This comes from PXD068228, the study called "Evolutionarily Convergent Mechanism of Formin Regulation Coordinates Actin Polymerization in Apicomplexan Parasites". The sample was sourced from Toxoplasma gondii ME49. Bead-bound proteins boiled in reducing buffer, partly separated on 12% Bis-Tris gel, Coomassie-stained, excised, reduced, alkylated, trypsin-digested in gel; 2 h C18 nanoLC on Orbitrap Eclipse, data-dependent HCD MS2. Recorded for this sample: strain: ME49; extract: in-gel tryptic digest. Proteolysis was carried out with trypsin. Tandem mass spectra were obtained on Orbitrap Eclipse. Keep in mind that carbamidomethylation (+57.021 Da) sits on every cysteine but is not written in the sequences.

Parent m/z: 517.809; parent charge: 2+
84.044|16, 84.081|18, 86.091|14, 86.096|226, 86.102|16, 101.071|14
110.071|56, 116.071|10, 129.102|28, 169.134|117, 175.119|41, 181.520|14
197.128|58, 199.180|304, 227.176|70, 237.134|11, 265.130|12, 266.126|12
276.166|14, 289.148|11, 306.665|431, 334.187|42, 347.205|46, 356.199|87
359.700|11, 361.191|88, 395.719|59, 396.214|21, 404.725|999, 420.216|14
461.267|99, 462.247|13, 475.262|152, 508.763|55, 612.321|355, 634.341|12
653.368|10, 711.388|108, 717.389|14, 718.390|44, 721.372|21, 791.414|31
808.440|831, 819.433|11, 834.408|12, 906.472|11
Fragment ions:
84.044	imm. Q-NH3
86.096	imm. L/I
101.071	imm. Q
110.071	imm. H
169.134	int(PV-CO)
175.119	y1
197.128	int(PV)
199.180	a2
227.176	b2
237.134	int(VH)
266.126	int(HQ)
276.166	y2
306.665	y5^2+
334.187	int(PVH)
347.205	y3
356.199	y6^2+
395.719	y7-H2O^2+
396.214	y7-NH3^2+
404.725	y7^2+
461.267	y8^2+
462.247	int(PVHQ)
475.262	y4
612.321	y5
711.388	y6
791.414	y7-NH3
808.440	y7
Putative peptide: LLPVHQATR
Match confidence: high, 99%
Close rivals: none
Modifications: none; Molecular formula: C46H79N15O12; Monoisotopic mass: 1033.6033 Da; Explained intensity: 91%; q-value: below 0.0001; From protein: Rhoptry neck protein RON6 (RON6, S8GK12); Precursor neutral mass: 1033.603 Da; Residues whose order the peaks leave open: none